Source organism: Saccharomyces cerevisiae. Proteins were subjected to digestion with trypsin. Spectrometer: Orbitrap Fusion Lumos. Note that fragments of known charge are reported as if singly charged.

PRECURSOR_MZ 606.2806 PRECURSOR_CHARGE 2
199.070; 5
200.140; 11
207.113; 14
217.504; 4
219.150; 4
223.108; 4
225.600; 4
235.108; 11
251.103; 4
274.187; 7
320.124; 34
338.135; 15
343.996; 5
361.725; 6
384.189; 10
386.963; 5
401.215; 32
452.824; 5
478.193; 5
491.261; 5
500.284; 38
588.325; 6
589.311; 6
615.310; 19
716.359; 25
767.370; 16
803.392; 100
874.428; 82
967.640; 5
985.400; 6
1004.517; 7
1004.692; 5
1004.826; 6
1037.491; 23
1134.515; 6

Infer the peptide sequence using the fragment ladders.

The precursor at m/z 606.2806, charge 2+, has a neutral mass of 1210.547 Da.

y ions: C-terminus first, starting mass water plus a proton (19.018):
y? 401.215: +382.197 = a stretch of undetermined residues
y? 500.284: +99.069 = V
y? 615.310: +115.026 = D
y? 716.359: +101.049 = T
y? 803.392: +87.033 = S
y? 874.428: +71.036 = A
y? 1037.491: +163.063 = Y
From the final y ion to the full peptide (MH+): 174.06 = perhaps A + C, or S + S (order unknown)

Sequence with mass gaps: {174.06}YASTDV{382.197}.

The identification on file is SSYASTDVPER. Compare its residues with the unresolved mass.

SS weighs 174.064, for the gap of 174.06.
PER weighs 382.196, for the gap of 382.197.
Whole peptide: calculated 1210.547 Da, measured 1210.547.

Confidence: high, 99%
Labelled peaks: 803.392 = y7 | 874.428 = y8 | 500.284 = y4 | 320.124 = b3-H2O | 401.215 = y3 | 716.359 = y6 | 1037.491 = y9 | 615.310 = y5 | 338.135 = b3 | 207.113 = int YA-CO | 235.108 = int YA | 384.189 = y3-NH3 | 478.193 = b5-H2O | 223.108 = int SY-CO | 251.103 = int SY